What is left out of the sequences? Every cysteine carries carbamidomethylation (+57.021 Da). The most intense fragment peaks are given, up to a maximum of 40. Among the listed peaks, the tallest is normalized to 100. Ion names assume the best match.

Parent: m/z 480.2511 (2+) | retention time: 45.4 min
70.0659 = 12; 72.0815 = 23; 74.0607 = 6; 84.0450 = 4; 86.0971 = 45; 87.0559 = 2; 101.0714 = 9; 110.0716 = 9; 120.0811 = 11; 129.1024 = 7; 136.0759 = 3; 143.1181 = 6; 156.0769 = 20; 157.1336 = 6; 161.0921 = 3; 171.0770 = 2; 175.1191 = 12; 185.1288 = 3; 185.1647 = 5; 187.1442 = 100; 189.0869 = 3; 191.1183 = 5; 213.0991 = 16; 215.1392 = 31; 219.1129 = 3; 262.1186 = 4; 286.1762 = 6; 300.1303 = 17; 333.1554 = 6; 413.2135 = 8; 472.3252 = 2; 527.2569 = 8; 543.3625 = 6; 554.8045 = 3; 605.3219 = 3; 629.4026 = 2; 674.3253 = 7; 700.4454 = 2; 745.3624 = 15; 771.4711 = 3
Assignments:
- 72.0815: immonium V
- 129.1024: a2
- 175.1191: y1
Hits: {"VGGGDSAAAVR": "35%"}
Precursor neutral mass: 958.488 Da

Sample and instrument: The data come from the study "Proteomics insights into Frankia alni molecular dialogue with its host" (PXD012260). Derived from Frankia alni ACN14a. The sample: strain: ACN14a. Cleaved with trypsin. Analysis was carried out on Q Exactive.